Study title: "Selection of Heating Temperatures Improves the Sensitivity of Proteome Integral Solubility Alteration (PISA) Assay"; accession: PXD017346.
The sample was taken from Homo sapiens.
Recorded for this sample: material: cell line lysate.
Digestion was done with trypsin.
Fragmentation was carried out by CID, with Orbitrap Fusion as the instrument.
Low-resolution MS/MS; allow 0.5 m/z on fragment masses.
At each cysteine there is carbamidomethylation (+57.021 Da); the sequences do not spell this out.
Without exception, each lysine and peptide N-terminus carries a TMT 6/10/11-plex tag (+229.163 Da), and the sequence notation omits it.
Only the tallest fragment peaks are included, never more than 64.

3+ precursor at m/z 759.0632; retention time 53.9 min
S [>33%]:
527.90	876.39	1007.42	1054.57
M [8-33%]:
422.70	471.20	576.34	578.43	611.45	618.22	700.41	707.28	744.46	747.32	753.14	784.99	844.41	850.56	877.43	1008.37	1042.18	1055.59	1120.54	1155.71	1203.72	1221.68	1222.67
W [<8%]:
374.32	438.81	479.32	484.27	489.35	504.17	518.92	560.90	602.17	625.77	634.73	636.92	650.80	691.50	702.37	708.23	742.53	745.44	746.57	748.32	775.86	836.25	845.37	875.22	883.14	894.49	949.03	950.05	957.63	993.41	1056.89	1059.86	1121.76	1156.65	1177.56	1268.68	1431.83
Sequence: GAIFEEMLTPLHMSQSVR [confident]
Molecular formula: C97[13C]4H164N25[15N]O29S2
Calculated mass: 2274.1703 Da
Precursor mass error: -1.1 ppm
Share of listed intensity explained: 83%
Backbone bonds with an ion: 11 of 17
Peak assignments: {"422.70": "y7(2+)", "471.20": "b3 or y4-H2O", "479.32": "y8(2+)", "489.35": "y4", "527.90": "y9(2+)", "576.34": "y5", "578.43": "y10(2+)", "611.45": "b9(2+)", "618.22": "b4", "634.73": "y11(2+)", "650.80": "b10-H2O(2+)", "700.41": "y12(2+)", "707.28": "y6", "708.23": "y6+i", "747.32": "b5", "748.32": "b5+i", "753.14": "prec-H2O(3+)", "784.99": "b12(2+)", "844.41": "y7", "845.37": "y7+i", "850.56": "b13(2+)", "876.39": "b6", "877.43": "b6+i", "957.63": "y8", "1007.42": "b7", "1008.37": "b7+i", "1042.18": "b17-H2O(2+)", "1054.57": "y9", "1055.59": "y9+i", "1120.54": "b8", "1155.71": "y10", "1156.65": "y10+i", "1221.68": "b9", "1222.67": "b9+i", "1268.68": "y11", "1431.83": "b11"}